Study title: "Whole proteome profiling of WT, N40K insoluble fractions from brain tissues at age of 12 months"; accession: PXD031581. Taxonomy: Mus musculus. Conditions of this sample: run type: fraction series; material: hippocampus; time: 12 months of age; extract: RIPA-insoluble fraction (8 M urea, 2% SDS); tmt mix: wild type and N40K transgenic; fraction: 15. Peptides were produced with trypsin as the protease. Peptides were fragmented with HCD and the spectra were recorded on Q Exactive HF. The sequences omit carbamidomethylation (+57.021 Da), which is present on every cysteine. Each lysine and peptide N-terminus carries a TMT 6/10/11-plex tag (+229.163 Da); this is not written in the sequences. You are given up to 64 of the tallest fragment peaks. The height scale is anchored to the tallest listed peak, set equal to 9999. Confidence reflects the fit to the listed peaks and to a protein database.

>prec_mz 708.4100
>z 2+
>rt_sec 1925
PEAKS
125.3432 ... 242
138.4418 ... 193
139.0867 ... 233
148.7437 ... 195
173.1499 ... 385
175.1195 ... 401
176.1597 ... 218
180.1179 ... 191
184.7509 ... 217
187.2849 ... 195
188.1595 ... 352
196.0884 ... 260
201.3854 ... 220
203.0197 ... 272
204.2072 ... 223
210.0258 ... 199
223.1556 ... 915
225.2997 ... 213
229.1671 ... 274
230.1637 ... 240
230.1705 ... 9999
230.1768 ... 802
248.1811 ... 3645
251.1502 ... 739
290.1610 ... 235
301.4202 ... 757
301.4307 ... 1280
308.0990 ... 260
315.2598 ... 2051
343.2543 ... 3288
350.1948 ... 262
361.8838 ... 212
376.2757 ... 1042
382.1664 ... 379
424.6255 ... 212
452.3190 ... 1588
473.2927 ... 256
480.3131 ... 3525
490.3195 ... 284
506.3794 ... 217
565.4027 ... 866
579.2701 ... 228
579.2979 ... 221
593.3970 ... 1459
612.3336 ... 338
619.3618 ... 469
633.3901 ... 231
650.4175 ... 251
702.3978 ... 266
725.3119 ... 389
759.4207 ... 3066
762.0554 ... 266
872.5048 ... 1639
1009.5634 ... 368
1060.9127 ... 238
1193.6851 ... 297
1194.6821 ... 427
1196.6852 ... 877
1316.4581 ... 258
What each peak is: 376.2757 is y_1, 490.3195 is y_2, 619.3618 is y_3, 343.2543 is b_1, 480.3131 is b_2, 593.3970 is b_3, 650.4175 is b_4, 473.2927 is y_2-NH3, 702.3978 is y_4-CH4SO, 759.4207 is y_5-CH4SO, 872.5048 is y_6-CH4SO, 1009.5634 is y_7-CH4SO, 315.2598 is a_1, 452.3190 is a_2, 565.4027 is a_3, 230.1705 is intact tag
Peptide call: LHIGM[Oxidation]ENK, 99%
Modifications: oxidation on M5
Molecular formula: C56[13C]8H108N14[15N]2O17S
Calculated mass: 1414.8008 Da
Precursor mass error: +3.3 ppm
Intensity explained: 62%
From protein: Unconventional myosin-Va (Myo5a, Q99104)
Residues: 921-928
Organism: Mus musculus
Observed mass: 1414.805 Da